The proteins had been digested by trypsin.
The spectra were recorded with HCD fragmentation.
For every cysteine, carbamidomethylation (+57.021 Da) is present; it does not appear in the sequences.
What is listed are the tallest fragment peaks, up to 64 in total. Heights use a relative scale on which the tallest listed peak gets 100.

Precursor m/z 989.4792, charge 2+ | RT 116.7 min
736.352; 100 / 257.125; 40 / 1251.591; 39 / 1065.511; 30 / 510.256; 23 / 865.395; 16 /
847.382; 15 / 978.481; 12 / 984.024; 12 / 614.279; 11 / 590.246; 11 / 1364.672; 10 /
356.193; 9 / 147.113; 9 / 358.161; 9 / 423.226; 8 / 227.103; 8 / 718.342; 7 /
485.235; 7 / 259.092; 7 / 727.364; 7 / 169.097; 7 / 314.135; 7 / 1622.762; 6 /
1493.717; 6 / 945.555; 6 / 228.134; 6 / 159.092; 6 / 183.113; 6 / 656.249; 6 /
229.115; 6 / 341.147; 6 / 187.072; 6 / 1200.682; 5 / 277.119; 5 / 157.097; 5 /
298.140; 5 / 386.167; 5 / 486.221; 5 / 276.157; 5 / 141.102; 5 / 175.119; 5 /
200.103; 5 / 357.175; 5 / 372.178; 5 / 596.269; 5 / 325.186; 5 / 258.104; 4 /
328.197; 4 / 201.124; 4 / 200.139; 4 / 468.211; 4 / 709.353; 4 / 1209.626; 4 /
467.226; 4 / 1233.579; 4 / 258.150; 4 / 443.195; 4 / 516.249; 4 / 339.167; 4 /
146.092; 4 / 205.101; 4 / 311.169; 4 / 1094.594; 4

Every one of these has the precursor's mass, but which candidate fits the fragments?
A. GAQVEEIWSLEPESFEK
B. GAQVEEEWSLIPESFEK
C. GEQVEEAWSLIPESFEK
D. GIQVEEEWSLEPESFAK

The answer is A, GAQVEEIWSLEPESFEK.

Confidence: confident, 99%
Peak identities: y1 = 147.113; Imm-W = 159.092; int SL-H2O = 183.113; int AQ = 200.103; int QV-CO = 200.139; int SL = 201.124; int EP = 227.103; int QV = 228.134; b3 = 257.125; int EE = 259.092; y2 = 276.157; int FE = 277.119; int PES = 314.135; a4 = 328.197; b4-NH3 = 339.167; b4 = 356.193; int QVE = 357.175; int VEE = 358.161; int EEI = 372.178; y3 = 423.226; b5-H2O = 467.226; b5-NH3 = 468.211; b5 = 485.235; int QVEE = 486.221; y4 = 510.256; int EIWS = 516.249; int PESFE = 590.246; b6-H2O = 596.269; b6 = 614.279; b7-H2O = 709.353; y6-H2O = 718.342; b7 = 727.364; y6 = 736.352; y7-H2O = 847.382; y7 = 865.395; y8 = 978.481; y9 = 1065.511; y10-H2O = 1233.579; y10 = 1251.591; y11 = 1364.672; y12 = 1493.717; y13 = 1622.762